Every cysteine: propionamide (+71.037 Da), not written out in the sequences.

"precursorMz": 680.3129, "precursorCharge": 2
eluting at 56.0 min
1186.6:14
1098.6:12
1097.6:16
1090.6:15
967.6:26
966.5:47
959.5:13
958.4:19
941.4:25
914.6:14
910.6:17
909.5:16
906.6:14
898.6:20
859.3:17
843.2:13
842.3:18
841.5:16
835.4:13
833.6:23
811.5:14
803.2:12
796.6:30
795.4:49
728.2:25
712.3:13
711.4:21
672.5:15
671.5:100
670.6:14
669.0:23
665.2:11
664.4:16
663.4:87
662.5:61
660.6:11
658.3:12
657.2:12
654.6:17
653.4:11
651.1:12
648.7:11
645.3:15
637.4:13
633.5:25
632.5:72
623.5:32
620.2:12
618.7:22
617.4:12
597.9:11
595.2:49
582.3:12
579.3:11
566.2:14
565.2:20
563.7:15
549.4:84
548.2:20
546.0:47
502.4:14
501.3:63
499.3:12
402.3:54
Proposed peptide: FDMGNYMVQVR
Estimated confidence: high
Mods: none
Calculated monoisotopic mass: 1358.6111 Da
Mass error: +0.1 ppm
Bond coverage: 7 of 10
Residues the ladder does not order: F1-D2, Q9-R11
Ion assignments: y3+ 402.3 | y4+ 501.3 | y4+ isotope 502.4 | b5-NH3+ 548.2 | y9++ 549.4 | b5+ 565.2 | y5+ 632.5 | y5+ isotope 633.5 | precursor-H2O++ 671.5 | b6+ 728.2 | y6+ 795.4 | y6+ isotope 796.6 | b7-NH3+ 842.3 | b7+ 859.3 | y7+ 909.5 | b8-NH3+ 941.4 | b8+ 958.4 | b8+ isotope 959.5 | y8+ 966.5 | y8+ isotope 967.6 | y9+ 1097.6 | y9+ isotope 1098.6

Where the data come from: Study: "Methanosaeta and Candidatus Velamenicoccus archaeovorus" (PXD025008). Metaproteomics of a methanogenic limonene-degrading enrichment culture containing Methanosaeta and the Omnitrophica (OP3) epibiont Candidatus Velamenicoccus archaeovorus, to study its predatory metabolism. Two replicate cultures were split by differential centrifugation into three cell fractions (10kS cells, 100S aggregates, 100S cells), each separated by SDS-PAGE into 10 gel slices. Sample conditions: run type: fraction series; organism: Methanosaeta and Candidatus Velamenicoccus archaeovorus (enrichment culture); material: cells; medium: methanogenic medium with limonene as carbon source; fraction: gel slice 01. The proteins were cleaved with trypsin. Setup: LTQ Orbitrap Velos, CID. Fragment tolerance: 0.5 m/z.